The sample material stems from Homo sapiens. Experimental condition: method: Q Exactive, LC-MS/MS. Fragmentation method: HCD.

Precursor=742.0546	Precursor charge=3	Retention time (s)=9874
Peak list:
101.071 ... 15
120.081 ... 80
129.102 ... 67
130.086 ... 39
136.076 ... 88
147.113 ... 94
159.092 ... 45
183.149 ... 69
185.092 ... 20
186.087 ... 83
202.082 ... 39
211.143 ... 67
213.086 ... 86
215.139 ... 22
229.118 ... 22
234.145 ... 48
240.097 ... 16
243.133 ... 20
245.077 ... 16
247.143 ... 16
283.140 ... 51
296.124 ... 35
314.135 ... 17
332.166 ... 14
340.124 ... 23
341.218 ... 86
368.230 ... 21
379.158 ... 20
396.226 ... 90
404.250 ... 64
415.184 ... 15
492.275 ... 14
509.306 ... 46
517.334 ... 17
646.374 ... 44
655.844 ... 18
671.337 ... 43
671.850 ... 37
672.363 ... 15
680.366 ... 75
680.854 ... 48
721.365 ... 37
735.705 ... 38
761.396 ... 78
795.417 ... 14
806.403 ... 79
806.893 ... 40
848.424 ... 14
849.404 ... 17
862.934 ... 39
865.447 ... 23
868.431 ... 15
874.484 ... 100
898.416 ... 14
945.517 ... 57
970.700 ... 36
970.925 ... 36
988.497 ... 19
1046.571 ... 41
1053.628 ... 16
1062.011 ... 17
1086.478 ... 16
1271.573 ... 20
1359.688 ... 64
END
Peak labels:
m/z 147.113: y1 +K
m/z 234.145: y2 +S
m/z 404.250: y4 +GL
m/z 517.334: y5 +L
m/z 646.374: y6 +E
m/z 761.396: y7 +D
m/z 874.484: y8 +L
m/z 945.517: y9 +A
m/z 1046.571: y10 +T
m/z 1359.688: y13 +PDT
m/z 186.087: b2 +AN
m/z 283.140: b3 +P
m/z 396.226: b4 +I
m/z 509.306: b5 +I
m/z 680.366: b7 +GN
m/z 865.447: b10 +GGA
m/z 129.102: y1-H2O
m/z 130.086: y1-NH3
m/z 671.337: y13-H2O^2
m/z 671.850: y13-NH3^2
m/z 849.404: y18-H2O^2
m/z 492.275: b5-NH3
m/z 848.424: b10-NH3
m/z 368.230: a4
m/z 183.149: PI-CO internal
m/z 185.092: PD-CO internal
m/z 211.143: PI internal
m/z 213.086: PD internal
m/z 215.139: EL-CO internal
m/z 229.118: LD internal
m/z 243.133: EL internal
m/z 245.077: DE internal
m/z 296.124: PDT-H2O internal
m/z 314.135: PDT internal
m/z 415.184: PDTT internal
Possible sequences:
1. ANPIIGNGGAPDTTALDELGLSK (0.99)
Chemical formula: C95H158N26O35
Calculated mass: 2223.1383 Da
Precursor mass error: +1.7 ppm
Share of listed intensity explained: 63%
Residues the ladder does not order: A1-N2, G6-N7, G8-A10, P11-T13, G20-L21